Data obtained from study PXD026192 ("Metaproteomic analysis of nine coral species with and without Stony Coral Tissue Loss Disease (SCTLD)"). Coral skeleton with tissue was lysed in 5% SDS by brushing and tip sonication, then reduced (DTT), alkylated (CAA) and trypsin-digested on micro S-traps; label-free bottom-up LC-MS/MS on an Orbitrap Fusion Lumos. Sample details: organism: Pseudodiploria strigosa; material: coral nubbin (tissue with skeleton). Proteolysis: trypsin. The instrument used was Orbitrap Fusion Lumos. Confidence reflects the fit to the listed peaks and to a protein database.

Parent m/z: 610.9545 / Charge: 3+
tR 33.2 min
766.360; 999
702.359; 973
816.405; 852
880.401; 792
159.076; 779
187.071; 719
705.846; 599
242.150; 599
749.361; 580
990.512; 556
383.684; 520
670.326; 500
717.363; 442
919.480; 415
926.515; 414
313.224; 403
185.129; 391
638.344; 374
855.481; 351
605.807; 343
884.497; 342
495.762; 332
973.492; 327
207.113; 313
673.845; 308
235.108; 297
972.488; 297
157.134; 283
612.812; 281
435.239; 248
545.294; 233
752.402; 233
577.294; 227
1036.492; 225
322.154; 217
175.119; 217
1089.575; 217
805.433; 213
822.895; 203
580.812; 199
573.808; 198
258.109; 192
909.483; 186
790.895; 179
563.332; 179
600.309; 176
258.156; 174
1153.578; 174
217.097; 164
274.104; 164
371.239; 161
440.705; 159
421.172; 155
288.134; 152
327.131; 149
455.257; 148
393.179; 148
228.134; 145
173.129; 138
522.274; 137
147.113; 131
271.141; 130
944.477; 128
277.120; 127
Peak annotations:
m/z 159.08: a2
m/z 175.12: y1
m/z 187.07: b2
m/z 258.11: internal-ADA
m/z 258.16: y2-CH4SO
m/z 274.10: internal-SAD
m/z 322.15: y2
m/z 371.24: y3-CH4SO
m/z 393.18: a4
m/z 421.17: b4
m/z 435.24: y3
m/z 495.76: y8²⁺
m/z 545.29: y9-CH4SO²⁺
m/z 563.33: y4
m/z 577.29: y9²⁺
m/z 580.81: y10-CH4SO²⁺
m/z 612.81: y10²⁺
m/z 670.33: y11²⁺
m/z 673.85: y12-CH4SO²⁺
m/z 705.85: y12²⁺
m/z 717.36: y13-CH4SO²⁺
m/z 749.36: y13²⁺
m/z 790.90: y14-CH4SO²⁺
m/z 805.43: y6
m/z 822.90: y14²⁺
m/z 855.48: y7-CH4SO
m/z 919.48: y7
m/z 926.52: y8-CH4SO
m/z 973.49: y8-NH3
m/z 990.51: y8
m/z 1089.58: y9-CH4SO
m/z 1153.58: y9
Sequence: GEFSADAYANNQKIM(+15.99)R
P(correct): 99%
Modifications: oxidation on M15
Calculated mass: 1829.8366 Da
Share of listed intensity explained: 49%
Cleavages seen: 13 of 15
Neutral mass: 1829.842 Da